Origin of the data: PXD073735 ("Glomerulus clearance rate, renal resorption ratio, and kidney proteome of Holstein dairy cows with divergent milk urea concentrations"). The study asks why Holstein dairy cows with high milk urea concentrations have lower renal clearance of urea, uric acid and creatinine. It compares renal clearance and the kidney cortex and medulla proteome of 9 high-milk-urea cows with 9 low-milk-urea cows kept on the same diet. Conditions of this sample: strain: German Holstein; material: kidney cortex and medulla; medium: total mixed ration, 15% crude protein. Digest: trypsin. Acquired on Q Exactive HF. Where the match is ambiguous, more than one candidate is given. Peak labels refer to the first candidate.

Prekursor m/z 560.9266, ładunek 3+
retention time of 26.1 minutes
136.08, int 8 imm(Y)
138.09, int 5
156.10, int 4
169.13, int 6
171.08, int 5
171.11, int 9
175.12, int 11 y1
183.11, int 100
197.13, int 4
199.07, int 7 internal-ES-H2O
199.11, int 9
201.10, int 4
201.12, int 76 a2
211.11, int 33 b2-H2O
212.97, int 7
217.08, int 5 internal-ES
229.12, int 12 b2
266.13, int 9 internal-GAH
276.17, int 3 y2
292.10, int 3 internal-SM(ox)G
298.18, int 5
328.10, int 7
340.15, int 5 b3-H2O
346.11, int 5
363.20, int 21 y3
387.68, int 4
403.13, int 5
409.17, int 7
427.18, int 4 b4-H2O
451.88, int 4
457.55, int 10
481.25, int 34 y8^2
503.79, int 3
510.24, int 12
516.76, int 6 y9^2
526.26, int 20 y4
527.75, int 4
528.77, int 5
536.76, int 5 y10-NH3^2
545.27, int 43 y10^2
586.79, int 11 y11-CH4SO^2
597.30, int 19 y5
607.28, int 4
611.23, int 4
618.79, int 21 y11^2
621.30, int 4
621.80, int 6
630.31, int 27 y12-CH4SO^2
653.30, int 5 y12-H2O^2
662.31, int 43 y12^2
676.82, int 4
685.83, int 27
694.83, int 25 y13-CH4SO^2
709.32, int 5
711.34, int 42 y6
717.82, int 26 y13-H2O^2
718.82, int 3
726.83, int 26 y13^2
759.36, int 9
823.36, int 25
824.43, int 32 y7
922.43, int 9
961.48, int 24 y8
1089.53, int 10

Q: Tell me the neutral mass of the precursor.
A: M = (m/z − 1.00728) × 3 = 1679.758 Da.

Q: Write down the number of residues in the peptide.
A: It has 15 residues.

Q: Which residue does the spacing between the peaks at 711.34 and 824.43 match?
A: Delta = 113.09; match: leucine or isoleucine (L/I) (residue mass 113.08).

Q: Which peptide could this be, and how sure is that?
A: EVESM(ox)GAHLNAYSTR - very high
Probable co-eluting peptide: TPVSEDM(ox)LGR/2 at m/z 560.77, with 199.11 = b2; 298.18 = b3; 607.28 = y5; 823.36 = y7; 922.43 = y8